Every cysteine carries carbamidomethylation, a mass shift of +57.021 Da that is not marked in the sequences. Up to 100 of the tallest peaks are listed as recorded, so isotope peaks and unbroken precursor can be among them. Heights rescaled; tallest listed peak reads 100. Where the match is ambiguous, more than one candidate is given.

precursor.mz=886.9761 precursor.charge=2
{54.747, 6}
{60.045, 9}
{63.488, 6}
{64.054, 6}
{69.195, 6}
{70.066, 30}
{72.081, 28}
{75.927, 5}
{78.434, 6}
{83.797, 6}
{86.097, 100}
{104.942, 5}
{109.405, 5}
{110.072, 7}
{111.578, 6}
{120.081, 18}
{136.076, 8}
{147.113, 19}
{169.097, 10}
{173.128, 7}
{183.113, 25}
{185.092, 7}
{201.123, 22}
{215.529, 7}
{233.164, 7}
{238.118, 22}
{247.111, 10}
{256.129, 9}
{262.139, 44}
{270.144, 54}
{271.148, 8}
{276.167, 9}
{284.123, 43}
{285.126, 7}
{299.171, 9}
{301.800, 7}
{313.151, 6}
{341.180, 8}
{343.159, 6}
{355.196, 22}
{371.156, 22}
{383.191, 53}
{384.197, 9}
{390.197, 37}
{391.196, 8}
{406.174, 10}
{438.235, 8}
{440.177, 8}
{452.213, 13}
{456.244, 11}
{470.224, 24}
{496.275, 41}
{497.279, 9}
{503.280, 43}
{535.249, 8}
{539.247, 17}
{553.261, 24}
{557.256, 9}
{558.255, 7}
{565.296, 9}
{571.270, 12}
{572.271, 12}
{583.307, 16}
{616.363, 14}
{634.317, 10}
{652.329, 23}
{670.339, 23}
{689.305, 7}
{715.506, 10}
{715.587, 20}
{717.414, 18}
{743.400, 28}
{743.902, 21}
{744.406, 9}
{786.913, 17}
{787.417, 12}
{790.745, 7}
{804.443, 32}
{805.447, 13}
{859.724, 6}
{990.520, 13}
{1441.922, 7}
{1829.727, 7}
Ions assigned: 147.113 [y1 +K], 262.139 [y2 +D], 390.197 [y3 +Q], 503.280 [y4 +L], 616.363 [y5 +L], 717.414 [y6 +T], 804.443 [y7 +S], 990.520 [y8 +W], 743.400 [y13 2+], 786.913 [y14 2+ +S], 201.123 [b2 +LS], 456.244 [b5 +SPA], 571.270 [b6 +D], 670.339 [b7 +V], 183.113 [b2-H2O], 270.144 [b3-H2O], 438.235 [b5-H2O], 553.261 [b6-H2O], 652.329 [b7-H2O], 173.128 [a2], 169.097 [PA internal], 185.092 [SP internal], 238.118 [SPA-H2O internal], 256.129 [SPA internal], 284.123 [PAD internal], 343.159 [SSPA internal], 371.156 [SPAD internal], 383.191 [PADV internal], 496.275 [PADVI internal], 60.045 [S immonium], 70.066 [P immonium], 72.081 [V immonium], 86.097 [L/I immonium], 271.148 [b3-H2O 13C], 285.126 [PAD internal 13C], 384.197 [PADV internal 13C], 391.196 [y3 13C], 497.279 [PADVI internal 13C], 743.902 [y13 2+ 13C], 744.406 [y13 2+ 13C2], 787.417 [y14 2+ 13C], 805.447 [y7 13C]
First choice: LSSPADVIWSTLLQDK
Conf.: 99%
Modified residues: none
Cleavages seen: 13 of 15
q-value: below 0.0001
Source protein: Aminotransferase class I/classII large domain-containing protein (CNAG_01865, J9VXD3)
Location: 417-432
Organism: Cryptococcus neoformans
Observed mass: 1771.938 Da
Order not shown by the fragments: L1-S2, P4-A5

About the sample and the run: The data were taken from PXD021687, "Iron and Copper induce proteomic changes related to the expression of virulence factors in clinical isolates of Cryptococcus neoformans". Taxonomy: Cryptococcus neoformans VNI. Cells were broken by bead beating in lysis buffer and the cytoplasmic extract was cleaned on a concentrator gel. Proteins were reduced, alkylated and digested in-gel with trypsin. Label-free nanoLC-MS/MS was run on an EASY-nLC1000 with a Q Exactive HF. Sample details: strain: clinical isolate 2807 (VNI); material: cytoplasmic protein extract of yeast cells; medium: minimal medium. The proteins had been digested by trypsin. Spectra were acquired on Q Exactive HF.